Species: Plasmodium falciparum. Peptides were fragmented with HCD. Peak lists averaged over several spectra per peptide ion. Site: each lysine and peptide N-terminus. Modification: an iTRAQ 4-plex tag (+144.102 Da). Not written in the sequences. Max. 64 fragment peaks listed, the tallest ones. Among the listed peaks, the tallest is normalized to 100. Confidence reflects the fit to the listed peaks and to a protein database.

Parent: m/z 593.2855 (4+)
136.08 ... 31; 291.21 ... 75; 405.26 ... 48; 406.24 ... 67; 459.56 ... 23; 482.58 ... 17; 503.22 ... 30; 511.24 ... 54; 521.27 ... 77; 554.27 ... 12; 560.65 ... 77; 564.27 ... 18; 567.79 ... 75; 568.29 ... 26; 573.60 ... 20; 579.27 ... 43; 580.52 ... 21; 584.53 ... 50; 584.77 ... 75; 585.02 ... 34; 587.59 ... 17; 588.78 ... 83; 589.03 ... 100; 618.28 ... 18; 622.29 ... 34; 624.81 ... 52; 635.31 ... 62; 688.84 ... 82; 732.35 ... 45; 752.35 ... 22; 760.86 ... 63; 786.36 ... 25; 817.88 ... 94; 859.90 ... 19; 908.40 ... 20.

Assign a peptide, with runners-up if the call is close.
- ENDMDKINQSGNTNDDK | 99%

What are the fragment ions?
291.21 y1 | 406.24 y2 | 521.27 y3 | 635.31 y4 | 503.22 b3 | 511.24 b6++ | 567.79 b7++ | 624.81 b8++ | 688.84 b9++ | 732.35 b10++ | 760.86 b11++ | 817.88 b12++ | 618.28 y4-NH3 | 752.35 b11-NH3++ | 859.90 b13-NH3++ | 588.78 p-H2O++++ | 589.03 p-NH3++++ | 568.29 b7++ M+1

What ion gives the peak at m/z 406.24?
The peak at m/z 406.24 comes from y2, that is, the last 2 residues (DK), charge 1+.

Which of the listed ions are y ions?
y1, y2, y3 and y4.

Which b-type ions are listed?
b3, b6, b7, b8, b9, b10, b11 and b12.